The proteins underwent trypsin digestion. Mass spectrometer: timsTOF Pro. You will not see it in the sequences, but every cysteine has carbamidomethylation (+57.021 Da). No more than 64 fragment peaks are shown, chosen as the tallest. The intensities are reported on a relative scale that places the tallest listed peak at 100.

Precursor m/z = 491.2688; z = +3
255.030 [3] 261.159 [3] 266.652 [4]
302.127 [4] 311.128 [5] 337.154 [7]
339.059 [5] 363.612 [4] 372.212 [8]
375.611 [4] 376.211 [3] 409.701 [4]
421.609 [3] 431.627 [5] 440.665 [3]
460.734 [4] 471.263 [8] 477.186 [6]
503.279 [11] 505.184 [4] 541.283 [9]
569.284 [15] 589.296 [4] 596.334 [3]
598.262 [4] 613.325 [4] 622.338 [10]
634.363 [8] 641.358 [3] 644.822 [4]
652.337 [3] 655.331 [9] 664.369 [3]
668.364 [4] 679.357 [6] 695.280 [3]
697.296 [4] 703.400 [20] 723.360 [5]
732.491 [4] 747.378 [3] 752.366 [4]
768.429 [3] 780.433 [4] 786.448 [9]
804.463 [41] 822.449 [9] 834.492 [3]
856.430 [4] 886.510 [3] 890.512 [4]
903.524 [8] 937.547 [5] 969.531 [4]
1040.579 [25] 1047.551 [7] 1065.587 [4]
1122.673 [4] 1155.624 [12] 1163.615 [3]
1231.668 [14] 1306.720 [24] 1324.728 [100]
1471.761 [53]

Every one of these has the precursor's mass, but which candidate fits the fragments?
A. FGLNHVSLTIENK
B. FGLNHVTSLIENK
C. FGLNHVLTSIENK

Answer: B
Compare the matched b and y ions: 9 for A, 11 for B and 9 for C.

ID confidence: 0.99
Fragment annotation: 261.159 [y_2] | 503.279 [y_4] | 703.400 [y_6] | 804.463 [y_7] | 903.524 [y_8] | 1040.579 [y_9] | 634.363 [y_11 2+] | 1324.728 [y_12] | 569.284 [b_5] | 668.364 [b_6] | 856.430 [b_8] | 969.531 [b_9] | 786.448 [y_7-H2O] | 886.510 [y_8-NH3] | 1306.720 [y_12-H2O] | 752.366 [b_7-NH3] | 1065.587 [b_10-NH3]